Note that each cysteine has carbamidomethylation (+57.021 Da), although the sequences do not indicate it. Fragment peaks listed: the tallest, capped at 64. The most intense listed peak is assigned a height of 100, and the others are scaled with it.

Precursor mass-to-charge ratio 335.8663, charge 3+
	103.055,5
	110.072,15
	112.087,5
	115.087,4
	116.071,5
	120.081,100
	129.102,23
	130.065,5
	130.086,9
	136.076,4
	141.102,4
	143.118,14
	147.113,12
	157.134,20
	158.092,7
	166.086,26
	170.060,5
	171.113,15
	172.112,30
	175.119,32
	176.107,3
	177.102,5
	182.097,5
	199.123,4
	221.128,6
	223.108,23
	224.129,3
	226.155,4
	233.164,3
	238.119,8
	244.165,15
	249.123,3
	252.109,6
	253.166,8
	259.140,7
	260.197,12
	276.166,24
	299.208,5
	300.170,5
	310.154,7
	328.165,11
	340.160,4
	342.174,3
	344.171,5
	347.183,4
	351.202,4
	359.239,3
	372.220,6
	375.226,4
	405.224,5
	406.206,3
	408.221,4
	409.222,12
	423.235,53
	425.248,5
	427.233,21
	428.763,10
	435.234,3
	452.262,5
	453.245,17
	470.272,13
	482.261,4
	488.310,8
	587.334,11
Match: KGLNGLFTR
Conf.: near certain, 99%
Precursor error: +0.4 ppm; Explained intensity: 39%; Protein: sterol 22-desaturase (NCU05278, Q7S8K7); Measured neutral mass: 1004.577 Da; Residues the ladder does not order: K1-L3, N4-G5
Peak identities:
	103.055,5 (?)
	110.072,15 (?)
	112.087,5 (immonium R-NH3)
	115.087,4 (?)
	116.071,5 (?)
	120.081,100 (immonium F)
	129.102,23 (?)
	130.065,5 (?)
	130.086,9 (?)
	136.076,4 (?)
	141.102,4 (b3-H2O++)
	143.118,14 (?)
	147.113,12 (?)
	157.134,20 (?)
	158.092,7 (y1-NH3)
	166.086,26 (?)
	170.060,5 (?)
	171.113,15 (?)
	172.112,30 (?)
	175.119,32 (y1)
	176.107,3 (?)
	177.102,5 (?)
	182.097,5 (?)
	199.123,4 (?)
	221.128,6 (?)
	223.108,23 (?)
	224.129,3 (?)
	226.155,4 (?)
	233.164,3 (?)
	238.119,8 (?)
	244.165,15 (?)
	249.123,3 (?)
	252.109,6 (?)
	253.166,8 (?)
	259.140,7 (y2-NH3)
	260.197,12 (?)
	276.166,24 (y2)
	299.208,5 (b3)
	300.170,5 (?)
	310.154,7 (?)
	328.165,11 (?)
	340.160,4 (?)
	342.174,3 (?)
	344.171,5 (?)
	347.183,4 (?)
	351.202,4 (?)
	359.239,3 (?)
	372.220,6 (?)
	375.226,4 (?)
	405.224,5 (y3-H2O)
	406.206,3 (y3-NH3)
	408.221,4 (?)
	409.222,12 (?)
	423.235,53 (y3)
	425.248,5 (?)
	427.233,21 (?)
	428.763,10 (?)
	435.234,3 (?)
	452.262,5 (b5-H2O)
	453.245,17 (b5-NH3)
	470.272,13 (b5)
	482.261,4 (?)
	488.310,8 (?)
	587.334,11 (?)

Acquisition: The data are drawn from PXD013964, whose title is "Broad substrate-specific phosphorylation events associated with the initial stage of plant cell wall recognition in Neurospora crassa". This one is from Neurospora crassa. Recorded for this sample: strain: FGSC 2489; genotype: wild type; medium: Vogel's salts, pre-grown on 2% sucrose; treatment: glucomannodextrins; dose: 2 mM; time: 2 minute. The proteins had been digested by trypsin. Measured on Q Exactive.